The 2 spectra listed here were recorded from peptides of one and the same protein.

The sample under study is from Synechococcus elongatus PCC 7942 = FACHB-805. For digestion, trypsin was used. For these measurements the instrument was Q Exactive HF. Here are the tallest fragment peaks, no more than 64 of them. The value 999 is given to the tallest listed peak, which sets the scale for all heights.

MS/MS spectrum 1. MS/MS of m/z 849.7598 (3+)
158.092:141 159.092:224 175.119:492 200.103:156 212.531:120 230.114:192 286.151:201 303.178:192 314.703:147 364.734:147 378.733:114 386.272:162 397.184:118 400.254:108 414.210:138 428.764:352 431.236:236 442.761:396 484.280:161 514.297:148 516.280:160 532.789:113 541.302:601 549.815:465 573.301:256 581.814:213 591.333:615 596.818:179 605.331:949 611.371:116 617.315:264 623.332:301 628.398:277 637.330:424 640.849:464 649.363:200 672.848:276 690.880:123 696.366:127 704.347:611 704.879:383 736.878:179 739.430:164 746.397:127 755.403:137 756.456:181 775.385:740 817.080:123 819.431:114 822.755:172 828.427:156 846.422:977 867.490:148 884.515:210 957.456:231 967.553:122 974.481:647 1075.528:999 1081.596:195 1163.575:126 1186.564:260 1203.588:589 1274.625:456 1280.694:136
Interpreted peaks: y1 +R at 175.119 | y2 +Q at 303.178 | y3 +Q at 431.236 | y4 +W at 617.315 | y5 +S at 704.347 | y6 +A at 775.385 | y7 +A at 846.422 | y8 +Q at 974.481 | y9 +T at 1075.528 | y10 +Q at 1203.588 | y11 +A at 1274.625 | b1 +(+229.16)-R at 386.272 | b3 +IE at 628.398 | b3²⁺ at 314.703 | b4 +Q at 756.456 | b4²⁺ at 378.733 | b5 +Q at 884.515 | b5²⁺ at 442.761 | b6²⁺ +M(+15.99) at 516.280 | b7²⁺ +N at 573.301 | b8²⁺ +Q at 637.330 | b9²⁺ +A at 672.848 | b10²⁺ +Q at 736.878 | y1-NH3 at 158.092 | y2-NH3 at 286.151 | y3-NH3 at 414.210 | y8-NH3 at 957.456 | y10-NH3 at 1186.564 | b3-NH3 at 611.371 | b4-NH3 at 739.430 | b5-NH3 at 867.490 | b6-CH4SO at 967.553 | b7-CH4SO at 1081.596 | b9-CH4SO at 1280.694 | precursor-CH4SO³⁺ at 828.427 | internal QA at 200.103 | internal QT at 230.114 | imm(W) at 159.092
First choice: (+229.16)-RIEQQM(+15.99)NQAQTQAASWQQR
Assignment confidence: confident, 99%

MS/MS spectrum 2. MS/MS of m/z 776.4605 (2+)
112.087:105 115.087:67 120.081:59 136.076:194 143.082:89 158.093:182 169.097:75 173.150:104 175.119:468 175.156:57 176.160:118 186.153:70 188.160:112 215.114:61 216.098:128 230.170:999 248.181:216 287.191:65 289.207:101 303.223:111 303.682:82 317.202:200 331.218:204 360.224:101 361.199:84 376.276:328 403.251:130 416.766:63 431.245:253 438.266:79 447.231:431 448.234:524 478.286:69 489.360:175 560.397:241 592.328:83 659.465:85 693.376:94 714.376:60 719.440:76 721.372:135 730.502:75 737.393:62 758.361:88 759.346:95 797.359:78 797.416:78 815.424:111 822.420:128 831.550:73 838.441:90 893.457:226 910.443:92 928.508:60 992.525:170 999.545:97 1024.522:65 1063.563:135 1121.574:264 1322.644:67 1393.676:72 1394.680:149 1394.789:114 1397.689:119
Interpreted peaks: y1 +K(+229.16) at 376.276 | y2 +L at 489.360 | y3 +A at 560.397 | y4 +V at 659.465 | y5 +A at 730.502 | y6 +T at 831.550 | b1 +(+229.16)-T at 331.218 | b2 +F at 478.286 | b3 +N at 592.328 | b4 +E at 721.372 | b5 +T at 822.420 | b6 +A at 893.457 | b7 +V at 992.525 | b8 +A at 1063.563 | a1 at 303.223 | a4 at 693.376 | imm(F) at 120.081 | intact tag at 230.170
First choice: (+229.16)-TFNETAVALK(+229.16)
Assignment confidence: confident, 99%
Further peaks fit a co-eluting peptide: (+229.16)-SNPWTLAYQSR/2 at m/z 776.41, with y1 at 175.119 | b2 at 431.245 | b4 at 714.376 | y6 at 737.393 | b5 at 815.424 | y7 at 838.441 | b6 at 928.508 | b7 at 999.545 | y8 at 1024.522 | y9 at 1121.574

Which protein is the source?
Membrane-associated 30 kD protein-like (Synpcc7942_0794, Q31Q43).

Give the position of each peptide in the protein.
RIEQQMNQAQTQAASWQQR (56-74), TFNETAVALK (96-105).

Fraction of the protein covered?
The peptides cover 29 of the 257 residues, i.e. 11%.